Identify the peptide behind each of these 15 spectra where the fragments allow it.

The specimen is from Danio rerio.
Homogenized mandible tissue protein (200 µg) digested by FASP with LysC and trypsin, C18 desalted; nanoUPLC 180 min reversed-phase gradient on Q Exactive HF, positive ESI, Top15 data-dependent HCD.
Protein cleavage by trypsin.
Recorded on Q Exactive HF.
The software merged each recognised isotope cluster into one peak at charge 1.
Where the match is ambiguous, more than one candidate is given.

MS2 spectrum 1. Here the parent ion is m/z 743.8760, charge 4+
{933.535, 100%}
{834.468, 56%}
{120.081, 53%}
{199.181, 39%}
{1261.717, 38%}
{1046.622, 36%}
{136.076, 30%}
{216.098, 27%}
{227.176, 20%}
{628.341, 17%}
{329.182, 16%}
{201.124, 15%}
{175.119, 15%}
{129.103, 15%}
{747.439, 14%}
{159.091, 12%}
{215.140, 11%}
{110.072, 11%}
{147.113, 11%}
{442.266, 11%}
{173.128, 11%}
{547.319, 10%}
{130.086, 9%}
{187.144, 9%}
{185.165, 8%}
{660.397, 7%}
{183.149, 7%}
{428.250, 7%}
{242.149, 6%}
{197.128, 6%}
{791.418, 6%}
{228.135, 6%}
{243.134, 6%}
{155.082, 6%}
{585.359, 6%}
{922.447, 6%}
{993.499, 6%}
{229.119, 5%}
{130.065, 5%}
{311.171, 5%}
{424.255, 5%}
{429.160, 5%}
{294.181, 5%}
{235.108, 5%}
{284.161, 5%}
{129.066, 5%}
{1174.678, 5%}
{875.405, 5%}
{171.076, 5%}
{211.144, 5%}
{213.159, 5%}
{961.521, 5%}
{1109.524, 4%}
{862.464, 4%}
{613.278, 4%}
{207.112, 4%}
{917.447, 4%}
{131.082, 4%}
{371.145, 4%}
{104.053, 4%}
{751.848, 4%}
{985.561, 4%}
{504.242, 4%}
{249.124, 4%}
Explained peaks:
- imm H, 110.072
- imm F, 120.081
- y1-H2O, 129.103
- y1-NH3, 130.086
- y1, 147.113
- imm W, 159.091
- a2, 187.144
- b2-H2O, 197.128
- y2-NH3, 201.124
- b2, 215.140
- internal IAG, 242.149
- b3-H2O, 284.161
- y14 2+, 751.848
- y17-H2O 2+, 922.447
- y9, 993.499
Best hit: ITSAVWGPLGEFVIAGHEN(deam)GEINQFSAK (prob. 50%) / another sequence or form (prob. 50%)

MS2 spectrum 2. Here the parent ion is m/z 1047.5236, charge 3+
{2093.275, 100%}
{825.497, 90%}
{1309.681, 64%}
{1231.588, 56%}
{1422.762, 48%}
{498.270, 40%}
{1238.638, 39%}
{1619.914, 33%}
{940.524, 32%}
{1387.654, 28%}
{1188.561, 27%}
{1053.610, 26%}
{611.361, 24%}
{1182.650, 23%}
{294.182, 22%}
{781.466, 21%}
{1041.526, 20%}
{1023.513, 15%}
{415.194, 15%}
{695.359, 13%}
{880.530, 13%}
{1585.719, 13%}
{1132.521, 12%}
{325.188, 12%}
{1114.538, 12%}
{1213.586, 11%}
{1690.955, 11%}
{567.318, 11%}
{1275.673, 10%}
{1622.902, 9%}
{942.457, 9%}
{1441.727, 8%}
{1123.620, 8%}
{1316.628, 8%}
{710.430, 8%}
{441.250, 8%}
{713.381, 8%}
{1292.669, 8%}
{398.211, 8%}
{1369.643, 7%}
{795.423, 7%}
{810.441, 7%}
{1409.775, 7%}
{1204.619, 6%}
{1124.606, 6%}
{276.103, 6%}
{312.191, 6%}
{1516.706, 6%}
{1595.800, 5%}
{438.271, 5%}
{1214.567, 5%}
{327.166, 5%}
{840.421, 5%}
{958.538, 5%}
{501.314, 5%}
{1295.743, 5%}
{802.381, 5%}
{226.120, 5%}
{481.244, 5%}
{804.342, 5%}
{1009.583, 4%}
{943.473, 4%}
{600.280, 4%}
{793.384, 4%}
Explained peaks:
- internal GPA, 226.120
- internal M(ox)Q, 276.103
- y2, 294.182
- b4, 327.166
- b5, 398.211
- y3, 441.250
- b6-H2O, 481.244
- y4, 498.270
- y5, 611.361
- b8-H2O, 695.359
- y6, 710.430
- b8, 713.381
- y7, 781.466
- y8, 880.530
- b10, 942.457
- y9, 1009.583
- b11-H2O, 1023.513
- b11, 1041.526
- y10, 1123.620
- b12, 1188.561
- y22 2+, 1213.586
- y11, 1238.638
- y12-NH3, 1292.669
- y12, 1309.681
- b13, 1316.628
- b14-H2O, 1369.643
- b14, 1387.654
- y13, 1422.762
- b15, 1516.706
- b16-H2O, 1585.719
- y15, 1622.902
Best hit: TGPAATTLNDVM(ox)QAESIIADNEVAVIGFFK with an M+2 precursor (prob. 99%)

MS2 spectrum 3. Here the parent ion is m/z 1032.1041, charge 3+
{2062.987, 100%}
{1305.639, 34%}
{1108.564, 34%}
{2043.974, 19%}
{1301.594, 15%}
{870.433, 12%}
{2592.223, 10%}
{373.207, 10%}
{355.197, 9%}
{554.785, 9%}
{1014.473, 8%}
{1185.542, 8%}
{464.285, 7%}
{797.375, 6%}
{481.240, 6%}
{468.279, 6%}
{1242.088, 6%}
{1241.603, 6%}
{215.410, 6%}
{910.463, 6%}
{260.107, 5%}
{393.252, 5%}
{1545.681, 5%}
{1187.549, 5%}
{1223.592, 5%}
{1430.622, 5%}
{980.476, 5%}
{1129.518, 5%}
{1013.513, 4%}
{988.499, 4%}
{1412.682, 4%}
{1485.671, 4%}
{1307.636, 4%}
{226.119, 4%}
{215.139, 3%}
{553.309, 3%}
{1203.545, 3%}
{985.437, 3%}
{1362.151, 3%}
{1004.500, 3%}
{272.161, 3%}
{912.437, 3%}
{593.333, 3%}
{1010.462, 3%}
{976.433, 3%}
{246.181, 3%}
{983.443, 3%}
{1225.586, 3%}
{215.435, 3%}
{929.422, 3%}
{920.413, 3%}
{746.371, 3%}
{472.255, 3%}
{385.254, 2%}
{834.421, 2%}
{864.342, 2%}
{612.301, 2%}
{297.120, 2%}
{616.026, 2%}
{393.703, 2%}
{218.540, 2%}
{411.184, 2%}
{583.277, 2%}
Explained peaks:
- y2, 246.181
- y3, 393.252
- y4, 464.285
- y5, 593.333
- y7, 870.433
- b9-CH4SO, 912.437
- b9, 976.433
- y9, 1129.518
- y11, 1301.594
- y12, 1430.622
- y13, 1545.681
Best hit: M(ox)SEAEIDALMQGQEDEN(deam)GC(cam)VNYEAFVK (prob. 50%) / MSEAEIDALM(ox)QGQEDEN(deam)GC(cam)VNYEAFVK (prob. 5%) / another sequence or form (prob. 45%)

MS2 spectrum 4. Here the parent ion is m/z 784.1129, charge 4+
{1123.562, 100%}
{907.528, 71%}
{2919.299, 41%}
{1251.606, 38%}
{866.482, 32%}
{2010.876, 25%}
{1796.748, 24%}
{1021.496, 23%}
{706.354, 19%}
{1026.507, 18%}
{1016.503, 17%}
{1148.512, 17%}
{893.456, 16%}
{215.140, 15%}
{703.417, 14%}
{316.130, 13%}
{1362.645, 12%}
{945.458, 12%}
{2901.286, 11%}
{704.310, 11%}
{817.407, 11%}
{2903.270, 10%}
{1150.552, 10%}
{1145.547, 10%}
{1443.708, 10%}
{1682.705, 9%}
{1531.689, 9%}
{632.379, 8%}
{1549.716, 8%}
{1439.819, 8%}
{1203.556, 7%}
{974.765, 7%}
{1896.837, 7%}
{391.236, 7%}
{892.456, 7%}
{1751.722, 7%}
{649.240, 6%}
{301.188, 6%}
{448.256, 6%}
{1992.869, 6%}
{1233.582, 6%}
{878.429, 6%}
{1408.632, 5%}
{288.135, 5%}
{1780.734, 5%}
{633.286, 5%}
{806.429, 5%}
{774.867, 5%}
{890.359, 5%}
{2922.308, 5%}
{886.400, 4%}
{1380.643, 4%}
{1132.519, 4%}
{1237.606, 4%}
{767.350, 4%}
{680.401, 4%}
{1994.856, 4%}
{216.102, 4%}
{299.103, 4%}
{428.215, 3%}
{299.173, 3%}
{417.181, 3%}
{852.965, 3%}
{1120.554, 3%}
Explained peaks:
- b2, 215.140
- y3, 301.188
- y4, 448.256
- y6, 632.379
- internal PYC(cam)NN, 649.240
- y7, 703.417
- y8, 866.482
- y15 2+, 886.400
- y9, 1026.507
- y10, 1123.562
- y11, 1237.606
- b13, 1362.645
- b17, 1896.837
- b18-H2O, 1992.869
- b18, 2010.876
- y26-H2O, 2901.286
- y26, 2919.299
Best hit: TLSAGSHAEHEGK(cam)PYC(cam)NNPC(cam)YAALFGPK (prob. 15%) / TLSAGSH(cam)AEHEGKPYC(cam)NNPC(cam)YAALFGPK (prob. 10%) / TLSAGSHAEH(cam)EGKPYC(cam)NNPC(cam)YAALFGPK (prob. 10%) / another sequence or form (prob. 65%)

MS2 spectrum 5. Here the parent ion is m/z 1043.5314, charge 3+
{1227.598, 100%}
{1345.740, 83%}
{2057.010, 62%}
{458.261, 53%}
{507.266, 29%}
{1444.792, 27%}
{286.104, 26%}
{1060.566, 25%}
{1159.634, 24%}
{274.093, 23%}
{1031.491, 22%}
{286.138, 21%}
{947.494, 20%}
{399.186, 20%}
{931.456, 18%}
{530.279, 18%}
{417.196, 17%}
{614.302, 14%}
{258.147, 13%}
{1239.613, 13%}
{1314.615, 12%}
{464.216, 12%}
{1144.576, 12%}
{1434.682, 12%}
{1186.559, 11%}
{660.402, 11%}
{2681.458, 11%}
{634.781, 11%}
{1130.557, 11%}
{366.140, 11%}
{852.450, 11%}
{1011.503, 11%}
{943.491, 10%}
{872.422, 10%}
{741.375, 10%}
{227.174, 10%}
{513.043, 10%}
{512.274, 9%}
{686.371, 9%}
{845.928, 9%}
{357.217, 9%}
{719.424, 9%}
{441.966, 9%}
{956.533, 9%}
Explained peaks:
- b3-H2O, 286.104
- b4-H2O, 399.186
- b4, 417.196
- y4, 464.216
- b5-H2O, 512.274
- b5, 530.279
- y11 2+, 614.302
- b8, 943.491
- y9, 1031.491
- y10, 1130.557
- y11, 1227.598
- y12, 1314.615
- y19, 2057.010
Best hit: DTSILVQWKPPVYTGQSPVTGYFVDMAK with an M+1 precursor (prob. 90%)

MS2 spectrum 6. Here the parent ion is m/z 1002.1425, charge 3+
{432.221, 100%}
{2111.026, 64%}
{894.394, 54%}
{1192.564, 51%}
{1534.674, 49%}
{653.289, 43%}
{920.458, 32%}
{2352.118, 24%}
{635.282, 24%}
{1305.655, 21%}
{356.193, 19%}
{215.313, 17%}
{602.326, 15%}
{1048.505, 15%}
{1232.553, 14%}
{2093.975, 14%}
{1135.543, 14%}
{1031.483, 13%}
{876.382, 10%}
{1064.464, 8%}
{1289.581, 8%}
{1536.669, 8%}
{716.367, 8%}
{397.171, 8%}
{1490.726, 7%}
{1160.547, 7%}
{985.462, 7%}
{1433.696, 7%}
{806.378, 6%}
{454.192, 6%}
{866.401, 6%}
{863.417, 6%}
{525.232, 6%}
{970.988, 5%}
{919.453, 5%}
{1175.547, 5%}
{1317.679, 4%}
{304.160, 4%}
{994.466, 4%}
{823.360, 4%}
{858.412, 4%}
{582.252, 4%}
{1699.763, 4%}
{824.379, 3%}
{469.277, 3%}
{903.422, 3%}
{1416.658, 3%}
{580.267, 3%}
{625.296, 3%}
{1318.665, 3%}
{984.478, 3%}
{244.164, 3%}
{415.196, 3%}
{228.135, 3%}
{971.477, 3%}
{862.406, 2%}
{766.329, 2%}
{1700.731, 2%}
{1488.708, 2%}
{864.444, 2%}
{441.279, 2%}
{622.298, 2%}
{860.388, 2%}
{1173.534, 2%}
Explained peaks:
- internal GQLG, 356.193
- internal PP(ox)GE, 397.171
- y4-NH3, 415.196
- y4, 432.221
- b5, 454.192
- b6, 525.232
- b7, 582.252
- y6, 602.326
- a8, 625.296
- b8-H2O, 635.282
- b8, 653.289
- y7, 716.367
- b9, 766.329
- b10, 823.360
- y17 2+, 858.412
- a11, 866.401
- b11-H2O, 876.382
- b11, 894.394
- y9-NH3, 903.422
- y9, 920.458
- y20 2+, 970.988
- y10-NH3, 1031.483
- y10, 1048.505
- b13, 1064.464
- y11, 1135.543
- y12-NH3, 1175.547
- y12, 1192.564
- b15, 1232.553
- b16, 1289.581
- y13, 1305.655
- y14, 1433.696
- y15, 1490.726
- b20, 1699.763
- y22-NH3, 2093.975
- y22, 2111.026
- y25, 2352.118
Best hit: GPP(ox)GEAGAP(ox)GAP(ox)GPAGPQGQLGSQGFNGLP(ox)GSR (prob. 70%) / another sequence or form (prob. 30%)

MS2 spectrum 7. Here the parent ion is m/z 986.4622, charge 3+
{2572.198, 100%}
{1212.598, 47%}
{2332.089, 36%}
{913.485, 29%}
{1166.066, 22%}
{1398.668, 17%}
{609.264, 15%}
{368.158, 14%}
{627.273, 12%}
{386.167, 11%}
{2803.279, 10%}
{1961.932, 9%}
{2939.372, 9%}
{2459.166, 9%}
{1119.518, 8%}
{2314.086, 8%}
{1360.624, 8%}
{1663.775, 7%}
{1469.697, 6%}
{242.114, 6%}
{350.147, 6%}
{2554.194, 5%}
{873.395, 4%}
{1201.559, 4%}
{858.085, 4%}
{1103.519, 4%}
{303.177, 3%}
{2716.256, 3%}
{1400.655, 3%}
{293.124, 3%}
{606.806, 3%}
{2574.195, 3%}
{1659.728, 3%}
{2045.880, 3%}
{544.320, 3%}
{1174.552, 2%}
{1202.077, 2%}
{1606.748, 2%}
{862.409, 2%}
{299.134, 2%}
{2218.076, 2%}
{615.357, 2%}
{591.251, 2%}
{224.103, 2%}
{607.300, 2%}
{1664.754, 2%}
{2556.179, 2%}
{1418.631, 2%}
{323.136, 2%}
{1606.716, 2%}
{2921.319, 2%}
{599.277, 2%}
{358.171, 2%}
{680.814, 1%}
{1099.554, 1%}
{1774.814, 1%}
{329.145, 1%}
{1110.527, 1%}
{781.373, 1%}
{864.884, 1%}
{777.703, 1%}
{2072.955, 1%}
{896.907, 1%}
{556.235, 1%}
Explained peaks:
- b3-H2O, 224.103
- b3, 242.114
- b4, 299.134
- y3, 303.177
- internal PSGS, 329.145
- a5, 358.171
- b5-H2O, 368.158
- b5, 386.167
- y6, 544.320
- b7, 556.235
- a8, 599.277
- y13 2+, 606.806
- b8-H2O, 609.264
- y7, 615.357
- b8, 627.273
- b20-NH3 2+, 864.884
- b20 2+, 873.395
- y10, 913.485
- y12, 1099.554
- y25 2+, 1166.066
- y26 2+, 1201.559
- y13, 1212.598
- y15, 1398.668
- y16, 1469.697
- y17, 1606.748
- y18, 1663.775
- y19-NH3, 1774.814
- y21, 1961.932
- y22-NH3, 2072.955
- y24, 2218.076
- y25-NH3, 2314.086
- y27, 2459.166
- y28-H2O, 2554.194
- y28, 2572.198
- y30, 2716.256
- y31, 2803.279
Best hit: GPSGSP(ox)GAP(ox)GAQGLQGHAGEP(ox)GEP(ox)GQAGAIGAR (prob. 75%) / another sequence or form (prob. 25%)

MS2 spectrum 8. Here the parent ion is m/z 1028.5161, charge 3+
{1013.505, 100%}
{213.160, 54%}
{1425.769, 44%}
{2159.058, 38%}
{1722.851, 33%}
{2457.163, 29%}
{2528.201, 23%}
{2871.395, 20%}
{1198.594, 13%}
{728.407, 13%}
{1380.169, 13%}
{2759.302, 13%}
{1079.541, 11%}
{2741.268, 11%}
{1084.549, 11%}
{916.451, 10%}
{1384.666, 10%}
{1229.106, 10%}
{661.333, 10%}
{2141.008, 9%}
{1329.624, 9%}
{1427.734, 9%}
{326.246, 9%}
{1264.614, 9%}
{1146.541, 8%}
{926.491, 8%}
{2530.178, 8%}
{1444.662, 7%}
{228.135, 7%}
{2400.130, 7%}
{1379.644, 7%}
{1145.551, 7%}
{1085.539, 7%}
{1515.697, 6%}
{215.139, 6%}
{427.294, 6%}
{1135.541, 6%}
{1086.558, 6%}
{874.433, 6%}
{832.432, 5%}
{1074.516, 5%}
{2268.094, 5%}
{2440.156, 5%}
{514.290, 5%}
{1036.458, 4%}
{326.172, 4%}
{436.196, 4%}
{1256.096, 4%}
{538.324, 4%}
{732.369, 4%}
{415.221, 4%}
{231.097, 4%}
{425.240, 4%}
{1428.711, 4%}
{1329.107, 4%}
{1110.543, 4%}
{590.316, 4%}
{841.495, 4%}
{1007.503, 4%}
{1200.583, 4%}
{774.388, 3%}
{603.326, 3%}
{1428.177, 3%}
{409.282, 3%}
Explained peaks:
- b2, 213.160
- internal IT, 215.139
- internal TE, 231.097
- b3, 326.246
- b4-H2O, 409.282
- internal ITEA, 415.221
- b4, 427.294
- internal PNSH, 436.196
- b5-H2O, 538.324
- internal PPSAHI, 603.326
- y5, 661.333
- y6, 732.369
- y8, 916.451
- b9, 926.491
- y9, 1013.505
- y19 2+, 1079.541
- y10, 1084.549
- y11, 1198.594
- y21 2+, 1200.583
- y22 2+, 1229.106
- y23-NH3 2+, 1256.096
- y23 2+, 1264.614
- y24 2+, 1329.107
- y25 2+, 1379.644
- y12, 1384.666
- y15, 1722.851
- y19-NH3, 2141.008
- y20-H2O, 2268.094
- y21, 2400.130
- y22-NH3, 2440.156
- y22, 2457.163
- y23, 2528.201
- y25-NH3, 2741.268
- y26, 2871.395
Best hit: VIITEAGNQPNSHPIQWNAPPSAHITQY (prob. 99%)

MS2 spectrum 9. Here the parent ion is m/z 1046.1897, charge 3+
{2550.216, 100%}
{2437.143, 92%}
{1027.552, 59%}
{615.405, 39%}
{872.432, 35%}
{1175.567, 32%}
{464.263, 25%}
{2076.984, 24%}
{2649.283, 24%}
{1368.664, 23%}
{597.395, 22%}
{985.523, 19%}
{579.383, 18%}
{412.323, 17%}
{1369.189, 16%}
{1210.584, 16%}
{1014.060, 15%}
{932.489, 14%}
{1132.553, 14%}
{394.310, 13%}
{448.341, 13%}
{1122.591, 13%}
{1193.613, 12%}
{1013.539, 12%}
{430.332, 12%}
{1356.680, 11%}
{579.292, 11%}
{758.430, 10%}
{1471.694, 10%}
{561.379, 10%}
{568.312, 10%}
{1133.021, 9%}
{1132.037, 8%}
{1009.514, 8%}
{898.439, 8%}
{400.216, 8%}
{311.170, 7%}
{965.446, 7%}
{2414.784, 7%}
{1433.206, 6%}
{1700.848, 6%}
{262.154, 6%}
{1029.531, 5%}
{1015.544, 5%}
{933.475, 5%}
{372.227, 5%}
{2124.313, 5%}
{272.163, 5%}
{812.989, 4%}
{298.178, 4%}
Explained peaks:
- b3, 272.163
- b4-H2O, 311.170
- b5, 400.216
- y4, 464.263
- b7-H2O, 568.312
- y5, 579.292
- y8, 872.432
- y17 2+, 965.446
- y9, 985.523
- y10, 1122.591
- y20 2+, 1132.037
- b22 2+, 1132.553
- y21 2+, 1175.567
- y11, 1193.613
- y22-NH3 2+, 1210.584
- y12, 1356.680
- y25 2+, 1368.664
- y13, 1471.694
- y18, 2076.984
- y22, 2437.143
- y23, 2550.216
- y24, 2649.283
Best hit: GLTGASVLSSSVFTELDDYAHLGHVDAAFR with an M+1 precursor (prob. 99%)

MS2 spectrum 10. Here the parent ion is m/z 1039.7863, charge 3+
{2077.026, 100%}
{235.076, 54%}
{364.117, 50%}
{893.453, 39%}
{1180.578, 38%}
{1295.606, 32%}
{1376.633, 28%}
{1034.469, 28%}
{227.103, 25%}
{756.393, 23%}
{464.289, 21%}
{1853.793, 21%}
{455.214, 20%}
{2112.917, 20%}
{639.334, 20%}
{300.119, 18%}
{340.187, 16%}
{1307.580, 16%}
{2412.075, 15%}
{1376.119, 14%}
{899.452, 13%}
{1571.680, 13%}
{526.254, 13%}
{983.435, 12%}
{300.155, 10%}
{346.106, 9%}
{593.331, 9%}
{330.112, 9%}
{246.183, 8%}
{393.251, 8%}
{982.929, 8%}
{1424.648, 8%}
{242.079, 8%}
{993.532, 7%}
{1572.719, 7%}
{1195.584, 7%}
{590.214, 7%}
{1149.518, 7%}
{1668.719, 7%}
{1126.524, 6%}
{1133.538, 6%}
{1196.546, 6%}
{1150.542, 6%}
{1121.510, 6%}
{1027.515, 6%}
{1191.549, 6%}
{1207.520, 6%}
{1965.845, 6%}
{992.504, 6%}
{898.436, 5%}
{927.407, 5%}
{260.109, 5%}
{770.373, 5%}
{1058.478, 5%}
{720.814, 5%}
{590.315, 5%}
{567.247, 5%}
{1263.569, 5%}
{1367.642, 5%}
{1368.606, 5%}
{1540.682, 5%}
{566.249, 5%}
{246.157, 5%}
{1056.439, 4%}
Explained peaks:
- y2, 246.183
- y3, 393.251
- y4, 464.289
- y5, 593.331
- y6, 756.393
- y9, 1126.524
- y23 2+, 1307.580
Best hit: MKEDEVEQLM(ox)AGQEDANGC(cam)IN(-nh3)YEAFVK (prob. 25%) / M(ox)KEDEVEQLMAGQEDANGC(cam)IN(-nh3)YEAFVK (prob. 10%) / another sequence or form (prob. 65%)

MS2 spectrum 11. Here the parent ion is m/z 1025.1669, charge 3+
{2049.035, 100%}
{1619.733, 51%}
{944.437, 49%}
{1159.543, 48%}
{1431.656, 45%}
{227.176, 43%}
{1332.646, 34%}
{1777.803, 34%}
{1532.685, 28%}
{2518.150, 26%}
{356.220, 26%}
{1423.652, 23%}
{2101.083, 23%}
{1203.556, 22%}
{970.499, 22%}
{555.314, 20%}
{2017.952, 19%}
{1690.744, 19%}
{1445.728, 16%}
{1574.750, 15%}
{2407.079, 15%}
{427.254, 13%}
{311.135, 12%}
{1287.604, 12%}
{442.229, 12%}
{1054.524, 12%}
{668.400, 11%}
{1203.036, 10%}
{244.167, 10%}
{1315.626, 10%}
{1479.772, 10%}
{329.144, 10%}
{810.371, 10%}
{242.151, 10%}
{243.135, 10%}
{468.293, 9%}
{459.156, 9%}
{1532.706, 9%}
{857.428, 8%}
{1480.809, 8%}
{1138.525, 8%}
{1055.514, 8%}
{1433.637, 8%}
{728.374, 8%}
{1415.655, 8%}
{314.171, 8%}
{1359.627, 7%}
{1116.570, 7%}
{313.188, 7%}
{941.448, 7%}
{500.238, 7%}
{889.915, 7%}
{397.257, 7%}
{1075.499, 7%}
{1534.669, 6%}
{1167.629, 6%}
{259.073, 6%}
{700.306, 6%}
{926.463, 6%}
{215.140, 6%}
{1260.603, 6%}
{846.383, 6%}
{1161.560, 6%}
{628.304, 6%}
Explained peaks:
- b5, 442.229
- b6, 555.314
- b7, 668.400
- y12 2+, 810.371
- b20 2+, 1161.560
- y19 2+, 1203.556
- y12, 1619.733
Best hit: LGEAALLQGHHQ(deam)VVEMC(cam)YQRTKNFDK (prob. 30%) / LGEAALLQ(deam)GHHQVVEMC(cam)YQRTKNFDK (prob. 25%) / another sequence or form (prob. 45%)

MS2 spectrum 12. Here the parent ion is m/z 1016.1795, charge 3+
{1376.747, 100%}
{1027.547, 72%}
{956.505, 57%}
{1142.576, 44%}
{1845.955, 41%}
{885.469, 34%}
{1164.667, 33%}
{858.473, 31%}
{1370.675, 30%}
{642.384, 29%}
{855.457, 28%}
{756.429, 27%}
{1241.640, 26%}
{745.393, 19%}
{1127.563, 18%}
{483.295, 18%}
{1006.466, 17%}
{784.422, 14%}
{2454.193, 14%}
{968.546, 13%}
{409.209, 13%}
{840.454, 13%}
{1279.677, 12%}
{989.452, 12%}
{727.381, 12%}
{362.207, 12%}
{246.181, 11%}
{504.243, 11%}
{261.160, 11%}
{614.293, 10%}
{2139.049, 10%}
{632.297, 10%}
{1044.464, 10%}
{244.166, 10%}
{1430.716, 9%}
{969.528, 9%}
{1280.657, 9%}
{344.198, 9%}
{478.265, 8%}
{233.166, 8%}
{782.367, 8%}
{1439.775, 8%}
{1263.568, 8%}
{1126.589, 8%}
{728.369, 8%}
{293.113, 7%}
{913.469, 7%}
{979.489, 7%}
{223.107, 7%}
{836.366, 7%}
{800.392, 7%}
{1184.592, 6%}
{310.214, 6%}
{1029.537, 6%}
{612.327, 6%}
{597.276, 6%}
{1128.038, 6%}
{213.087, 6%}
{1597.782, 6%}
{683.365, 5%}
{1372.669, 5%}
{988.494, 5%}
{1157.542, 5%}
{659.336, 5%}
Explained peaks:
- y2, 244.166
- internal PVI, 310.214
- internal PDPV, 409.209
- y5, 483.295
- y6, 612.327
- y7, 683.365
- y8, 784.422
- b7, 836.366
- y9, 855.457
- y10, 968.546
- b9-NH3, 989.452
- b9, 1006.466
- y12, 1164.667
- y24-H2O 2+, 1241.640
- b12, 1263.568
- y13, 1279.677
- y14, 1376.747
Best hit: VMAENQYGIGEAYEIPDPVIATAEPAAPK with an M+2 precursor (prob. 90%)

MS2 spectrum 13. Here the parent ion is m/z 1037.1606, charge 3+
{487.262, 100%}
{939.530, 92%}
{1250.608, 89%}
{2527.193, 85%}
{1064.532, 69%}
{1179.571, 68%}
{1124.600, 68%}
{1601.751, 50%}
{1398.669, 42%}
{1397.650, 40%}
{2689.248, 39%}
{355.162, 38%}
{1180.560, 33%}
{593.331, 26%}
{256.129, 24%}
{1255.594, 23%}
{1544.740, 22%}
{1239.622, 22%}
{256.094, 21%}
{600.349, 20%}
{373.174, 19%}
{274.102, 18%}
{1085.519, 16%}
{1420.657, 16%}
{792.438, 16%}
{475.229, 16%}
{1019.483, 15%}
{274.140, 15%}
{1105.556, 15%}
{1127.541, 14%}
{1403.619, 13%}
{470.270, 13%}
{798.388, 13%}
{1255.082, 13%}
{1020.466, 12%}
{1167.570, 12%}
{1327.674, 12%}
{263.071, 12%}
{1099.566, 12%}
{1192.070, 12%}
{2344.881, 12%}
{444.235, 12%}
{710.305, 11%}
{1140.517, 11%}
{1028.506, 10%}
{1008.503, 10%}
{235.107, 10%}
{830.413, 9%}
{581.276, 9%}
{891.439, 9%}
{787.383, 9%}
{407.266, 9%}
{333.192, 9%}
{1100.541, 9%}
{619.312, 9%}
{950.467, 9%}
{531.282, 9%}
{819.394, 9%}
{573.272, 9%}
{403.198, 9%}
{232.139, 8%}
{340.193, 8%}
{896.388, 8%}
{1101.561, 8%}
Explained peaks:
- b3-H2O, 256.129
- b3, 274.140
- y3, 333.192
- b4-H2O, 403.198
- y9 2+, 470.270
- y5, 487.262
- y6, 600.349
- b7-H2O, 710.305
- y9, 939.530
- y19-NH3 2+, 1019.483
- y11, 1124.600
- y24-NH3 2+, 1255.082
- b23 2+, 1255.594
- y25, 2689.248
Best hit: SVSFYGSTLLENDHFSSNGQPLEIPGASR (prob. 90%)

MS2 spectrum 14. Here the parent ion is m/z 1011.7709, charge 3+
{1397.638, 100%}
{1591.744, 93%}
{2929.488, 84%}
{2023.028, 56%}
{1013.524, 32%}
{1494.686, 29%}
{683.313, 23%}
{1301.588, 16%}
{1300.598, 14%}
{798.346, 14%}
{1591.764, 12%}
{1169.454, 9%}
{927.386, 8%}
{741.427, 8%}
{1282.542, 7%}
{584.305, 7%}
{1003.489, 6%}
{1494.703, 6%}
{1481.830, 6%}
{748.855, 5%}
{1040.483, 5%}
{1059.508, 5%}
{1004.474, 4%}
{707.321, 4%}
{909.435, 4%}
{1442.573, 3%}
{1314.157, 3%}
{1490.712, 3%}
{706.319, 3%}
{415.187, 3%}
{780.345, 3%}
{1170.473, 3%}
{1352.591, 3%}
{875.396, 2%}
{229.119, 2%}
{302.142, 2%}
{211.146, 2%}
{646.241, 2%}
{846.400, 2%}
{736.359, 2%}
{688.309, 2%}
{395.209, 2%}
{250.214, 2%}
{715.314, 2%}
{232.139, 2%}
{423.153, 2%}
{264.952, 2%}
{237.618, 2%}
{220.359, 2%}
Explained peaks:
- internal DI, 229.119
- internal N(deam)GSY, 423.153
- y6, 683.313
- b6-H2O, 688.309
- b6, 706.319
- y7, 798.346
- y8, 927.386
- y9, 1040.483
- b10, 1169.454
- b11, 1282.542
- y11, 1300.598
- y12, 1397.638
- b12, 1442.573
- y13, 1494.686
- y14, 1591.744
Best hit: WTGDFVC(cam)TSDIC(cam)PPPPYIEN(deam)GSYNSR (prob. 90%)

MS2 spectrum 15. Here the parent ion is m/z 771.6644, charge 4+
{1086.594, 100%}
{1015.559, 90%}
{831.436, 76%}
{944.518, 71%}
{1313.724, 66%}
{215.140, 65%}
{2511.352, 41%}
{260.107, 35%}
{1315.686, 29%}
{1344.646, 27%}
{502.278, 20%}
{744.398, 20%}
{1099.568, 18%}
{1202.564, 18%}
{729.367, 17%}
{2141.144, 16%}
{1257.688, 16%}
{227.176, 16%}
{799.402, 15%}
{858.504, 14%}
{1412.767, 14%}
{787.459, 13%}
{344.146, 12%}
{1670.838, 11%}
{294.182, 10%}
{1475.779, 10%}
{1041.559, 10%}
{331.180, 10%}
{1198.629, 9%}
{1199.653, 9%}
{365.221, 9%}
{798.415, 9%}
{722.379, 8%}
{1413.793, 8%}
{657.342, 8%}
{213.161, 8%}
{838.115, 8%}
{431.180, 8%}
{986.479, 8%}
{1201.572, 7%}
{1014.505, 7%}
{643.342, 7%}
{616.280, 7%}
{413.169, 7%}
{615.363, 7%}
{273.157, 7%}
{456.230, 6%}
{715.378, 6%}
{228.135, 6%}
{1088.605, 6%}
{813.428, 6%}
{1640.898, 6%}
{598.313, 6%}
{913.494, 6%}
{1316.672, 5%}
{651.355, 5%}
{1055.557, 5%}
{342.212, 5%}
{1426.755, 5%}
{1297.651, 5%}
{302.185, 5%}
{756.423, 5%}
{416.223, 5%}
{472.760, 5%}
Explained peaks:
- internal LV, 213.161
- b2, 215.140
- internal GAV, 228.135
- internal MGA, 260.107
- internal SK(cam), 273.157
- y2, 294.182
- internal IDD, 344.146
- y3, 365.221
- y7 2+, 416.223
- b5-H2O, 456.230
- y8 2+, 472.760
- y4, 502.278
- y5, 615.363
- b14 2+, 722.379
- y6, 744.398
- y7-H2O, 813.428
- y7, 831.436
- y27 3+, 913.494
- y8, 944.518
- y9, 1015.559
- y10, 1086.594
- b12-NH3, 1198.629
- y13, 1313.724
- y28-NH3 2+, 1426.755
- y16, 1640.898
- y20, 2141.144
- y24, 2511.352
Best hit: TIMGAVGEAISK(cam)IDDLVGGLAALSELHAFK (prob. 50%) / TIMGAVGEAISKID(cam)DLVGGLAALSELHAFK (prob. 10%) / TIMGAVGE(cam)AISKIDDLVGGLAALSELHAFK (prob. 5%) / another sequence or form (prob. 35%)